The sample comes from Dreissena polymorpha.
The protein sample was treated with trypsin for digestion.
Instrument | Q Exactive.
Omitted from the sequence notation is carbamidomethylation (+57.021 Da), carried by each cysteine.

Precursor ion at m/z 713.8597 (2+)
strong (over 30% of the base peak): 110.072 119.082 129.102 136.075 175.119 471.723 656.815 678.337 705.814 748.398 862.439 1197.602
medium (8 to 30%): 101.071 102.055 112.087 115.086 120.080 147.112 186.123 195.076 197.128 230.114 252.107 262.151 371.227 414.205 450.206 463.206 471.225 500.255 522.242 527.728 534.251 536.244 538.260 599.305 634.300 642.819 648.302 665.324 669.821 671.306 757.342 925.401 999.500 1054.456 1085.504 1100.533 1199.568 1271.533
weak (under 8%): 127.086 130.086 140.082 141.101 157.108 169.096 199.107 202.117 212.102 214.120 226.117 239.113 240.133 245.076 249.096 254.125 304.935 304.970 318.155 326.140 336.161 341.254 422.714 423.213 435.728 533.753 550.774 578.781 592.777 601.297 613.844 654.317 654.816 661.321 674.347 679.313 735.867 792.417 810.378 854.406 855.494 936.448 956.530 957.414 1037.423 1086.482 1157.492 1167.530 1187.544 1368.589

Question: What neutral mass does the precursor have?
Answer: It is 1425.705 Da, since (m/z − 1.00728) × 2 gives that value.

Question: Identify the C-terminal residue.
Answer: Arginine [R].

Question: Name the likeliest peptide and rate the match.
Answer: TQPTHNPIFESR 0.99

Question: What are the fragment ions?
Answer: 175.119 is y1, 262.151 is y2, 538.260 is y4, 748.398 is y6, 862.439 is y7, 999.500 is y8, 500.255 is y8(2+), 1100.533 is y9, 550.774 is y9(2+), 1197.602 is y10, 599.305 is y10(2+), 230.114 is b2, 679.313 is b6, 157.108 is y1-18, 422.714 is y7-18(2+), 423.213 is y7-17(2+), 654.317 is y11-18(2+), 654.816 is y11-17(2+), 212.102 is b2-18, 202.117 is a2, 450.206 is PTHN internal, 101.071 is Imm-Q, 102.055 is Imm-E, 110.072 is Imm-H, 112.087 is Imm-R-17, 120.080 is Imm-F

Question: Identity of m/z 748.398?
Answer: Ion: y6. m/z: 748.398. Corresponds to the last 6 residues (PIFESR), charge 1+.

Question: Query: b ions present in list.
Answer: b2 and b6.

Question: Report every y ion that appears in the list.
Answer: y1, y2, y4, y6, y7, y8, y9 and y10.